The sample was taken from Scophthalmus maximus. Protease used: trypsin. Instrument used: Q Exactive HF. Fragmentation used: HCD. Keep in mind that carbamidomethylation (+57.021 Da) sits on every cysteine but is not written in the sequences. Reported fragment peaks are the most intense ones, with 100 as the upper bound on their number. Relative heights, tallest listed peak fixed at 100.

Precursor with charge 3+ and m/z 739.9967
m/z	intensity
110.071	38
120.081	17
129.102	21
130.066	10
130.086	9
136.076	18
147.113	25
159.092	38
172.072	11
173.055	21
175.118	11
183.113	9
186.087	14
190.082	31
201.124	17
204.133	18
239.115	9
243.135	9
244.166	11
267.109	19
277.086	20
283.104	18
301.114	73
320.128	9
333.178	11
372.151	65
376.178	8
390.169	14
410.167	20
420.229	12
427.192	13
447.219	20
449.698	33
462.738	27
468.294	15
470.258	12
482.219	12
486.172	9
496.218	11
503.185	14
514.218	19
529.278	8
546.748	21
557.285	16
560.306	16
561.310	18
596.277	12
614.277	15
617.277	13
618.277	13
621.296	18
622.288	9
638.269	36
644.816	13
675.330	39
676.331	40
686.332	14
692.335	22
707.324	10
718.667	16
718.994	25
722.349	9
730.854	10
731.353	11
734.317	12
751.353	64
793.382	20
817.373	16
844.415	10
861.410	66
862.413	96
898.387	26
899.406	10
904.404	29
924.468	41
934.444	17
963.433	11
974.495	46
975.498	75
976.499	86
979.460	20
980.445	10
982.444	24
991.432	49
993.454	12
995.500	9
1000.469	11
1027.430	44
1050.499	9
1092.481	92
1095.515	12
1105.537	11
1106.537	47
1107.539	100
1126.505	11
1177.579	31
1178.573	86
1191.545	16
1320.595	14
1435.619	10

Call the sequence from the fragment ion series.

The precursor ion (m/z 739.9967, charge 3+) has a neutral mass of 2216.968 Da.

y-ion series, C-terminus onward, starting at 19.018 (water plus a proton):
y1 147.113: +128.095 = K
y3 420.229: +273.116 = maybe C(+57.02) + L/I, or S + W; order not shown
y4 557.285: +137.056 = H
y5 686.332: +129.047 = E
y6 817.373: +131.041 = M
y7 904.404: +87.031 = S
y8 991.432: +87.028 = S
y9 1092.481: +101.049 = T
y10 1191.545: +99.064 = V
y11 1320.595: +129.050 = E
From the last y ion to the intact peptide (MH+): 897.38 = a gap that this step does not resolve

In the b series, reading runs from the N-terminus and begins at a proton (1.007):
b2 267.109: +266.102 = maybe E + H; order not shown
b(n) 638.269: +371.160 = a gap that this step does not resolve
b(n) 751.353: +113.084 = L/I
b(n) 898.387: +147.034 = M(+15.99)
b(n) 1027.430: +129.043 = E
b(n) 1126.505: +99.075 = V

Combined: <266.102><371.160>LM(ox)EVTSSMEH<273.116>K. These steps give only the mass of each gap. L = Leu or Ile.

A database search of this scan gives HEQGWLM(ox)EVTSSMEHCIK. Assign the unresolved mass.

266.102 = HE (calculated 266.102)
371.160 = QGW (calculated 371.159)
273.116 = C(cam)I (calculated 273.115)
The whole peptide comes to 2216.965 Da, against 2216.968 measured.

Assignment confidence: 99%
Annotated peaks:
147.113: y1
420.229: y3
557.285: y4
686.332: y5
817.373: y6
904.404: y7
991.432: y8
496.218: y8^2+
1092.481: y9
546.748: y9^2+
1191.545: y10
596.277: y10^2+
1320.595: y11
734.317: y12^2+
267.109: b2
638.269: b5
751.353: b6
376.178: b6^2+
898.387: b7
449.698: b7^2+
1027.430: b8
514.218: b8^2+
1126.505: b9
614.277: b10^2+
129.102: y1-H2O
130.086: y1-NH3
963.433: b8-CH4SO
239.115: a2
718.667: p-CH4SO^3+
390.169: int(LM(ox)E)
110.071: H immonium
159.092: W immonium
Likely interfering peptide: DGQAMLWDLNEGK, charge 2, m/z 738.84; its peaks: b2 173.055, y2 204.133, b3 301.114, y3 333.178, b4 372.151, y4 447.219, y5 560.306, y6 675.330, y7 861.410, y8 974.495, y9 1105.537